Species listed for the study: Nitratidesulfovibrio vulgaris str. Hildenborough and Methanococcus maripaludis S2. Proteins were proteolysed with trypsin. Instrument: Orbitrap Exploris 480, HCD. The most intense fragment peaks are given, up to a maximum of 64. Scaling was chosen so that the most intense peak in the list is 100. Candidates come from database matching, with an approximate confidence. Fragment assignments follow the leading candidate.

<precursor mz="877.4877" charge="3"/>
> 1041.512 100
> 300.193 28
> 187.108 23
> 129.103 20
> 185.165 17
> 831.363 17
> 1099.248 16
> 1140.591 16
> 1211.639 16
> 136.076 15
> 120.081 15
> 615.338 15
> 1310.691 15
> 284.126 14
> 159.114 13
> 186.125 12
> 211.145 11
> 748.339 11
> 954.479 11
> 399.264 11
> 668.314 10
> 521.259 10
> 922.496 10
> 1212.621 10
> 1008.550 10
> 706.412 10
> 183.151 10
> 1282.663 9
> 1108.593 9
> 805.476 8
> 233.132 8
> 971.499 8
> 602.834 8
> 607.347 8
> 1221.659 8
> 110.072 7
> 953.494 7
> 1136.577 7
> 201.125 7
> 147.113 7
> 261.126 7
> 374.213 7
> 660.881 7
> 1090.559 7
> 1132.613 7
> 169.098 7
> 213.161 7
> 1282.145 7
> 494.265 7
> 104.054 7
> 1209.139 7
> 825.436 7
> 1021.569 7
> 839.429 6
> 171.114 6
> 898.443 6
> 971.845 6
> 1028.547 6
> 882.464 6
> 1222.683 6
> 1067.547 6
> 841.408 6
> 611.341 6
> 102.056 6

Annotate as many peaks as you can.
y1 +K (147.113); y6 (668.314); y7 +Y (831.363); y9 +PL (1041.512); y9++ (521.259); y10 +V (1140.591); y12 +VA (1310.691); y19++ (1008.550); y23++ (1222.683); b2 +SV (187.108); b3 +I (300.193); b4 +V (399.264); b6 +DT (615.338); b11 (1108.593); y1-H2O (129.103); b2-H2O (169.098); a2 (159.114); int. LG (171.114); int. PL-CO (183.151); int. VI-CO (185.165); int. PL (211.145); int. VI (213.161); int. GPE (284.126); int. PLGPE (494.265); int. PLGPEI (607.347); E immonium (102.056); M immonium (104.054); F immonium (120.081); Y immonium (136.076)

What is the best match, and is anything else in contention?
{"SVIVDTPLGPEIVVAVPLYAGMDFK": "90%"}

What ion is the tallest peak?
Peak at m/z 1041.512, assigned y9: the last 9 residues (PLYAGMDFK), charge 1+.

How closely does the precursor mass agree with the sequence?
The calculated m/z is 877.4765, so the error is +12.7 ppm.